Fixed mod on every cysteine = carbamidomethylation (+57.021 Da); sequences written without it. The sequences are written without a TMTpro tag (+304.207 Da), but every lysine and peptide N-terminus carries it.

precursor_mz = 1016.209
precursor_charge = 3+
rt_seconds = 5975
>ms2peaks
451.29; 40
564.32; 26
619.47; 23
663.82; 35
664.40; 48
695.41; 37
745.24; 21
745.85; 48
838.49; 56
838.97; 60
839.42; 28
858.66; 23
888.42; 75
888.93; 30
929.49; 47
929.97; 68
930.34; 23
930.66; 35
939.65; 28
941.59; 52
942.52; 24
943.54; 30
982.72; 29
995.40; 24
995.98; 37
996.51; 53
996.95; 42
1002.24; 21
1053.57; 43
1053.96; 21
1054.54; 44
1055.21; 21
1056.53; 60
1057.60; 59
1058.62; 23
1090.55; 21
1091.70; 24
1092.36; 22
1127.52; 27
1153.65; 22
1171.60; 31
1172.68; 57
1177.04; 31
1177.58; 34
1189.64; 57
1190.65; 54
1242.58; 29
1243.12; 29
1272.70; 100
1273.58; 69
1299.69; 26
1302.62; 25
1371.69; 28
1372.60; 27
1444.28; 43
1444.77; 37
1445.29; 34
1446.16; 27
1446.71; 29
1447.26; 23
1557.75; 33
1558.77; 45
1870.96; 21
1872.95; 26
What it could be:
1) SINPLGGFVHYGEVTN(+0.98)DFVMLK - confident, 98%
Molecular formula: C128[13C]14H218N28[15N]4O39S | Theoretical neutral mass: 3045.6131 Da | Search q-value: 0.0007 | Protein: Large ribosomal subunit protein uL3 (RPL3, P39023) | Position in protein: 313-334 | Organism: Homo sapiens | Order not shown by the fragments: S1-N3, P4-G7, G12-E13
Explained peaks: [(451.29, "y1"), (564.32, "y2"), (695.41, "y3"), (941.59, "y5"), (1056.53, "y6"), (1171.60, "y7"), (1272.70, "y8"), (1371.69, "y9"), (1557.75, "y11"), (929.49, "y13++"), (619.47, "b3"), (943.54, "b7"), (1090.55, "b8"), (1189.64, "b9"), (663.82, "b10++"), (745.85, "b11++"), (838.49, "b13++"), (888.42, "b14++"), (996.51, "b16++"), (1053.57, "b17++"), (1127.52, "b18++"), (1177.04, "b19++"), (1242.58, "b20++"), (1153.65, "y7-H2O"), (942.52, "y5 isotope"), (1273.58, "y8 isotope"), (1372.60, "y9 isotope")]

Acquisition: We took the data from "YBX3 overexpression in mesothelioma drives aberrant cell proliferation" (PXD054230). Organism: Homo sapiens. The sample: material: cultured cells; mixed conditions: mesothelioma patient-derived cell lines 7T, 8T, 13T and healthy primary control cells. Proteins were subjected to digestion with trypsin. Setup: Orbitrap Fusion Lumos, CID. Fragment tolerance: 0.5 m/z.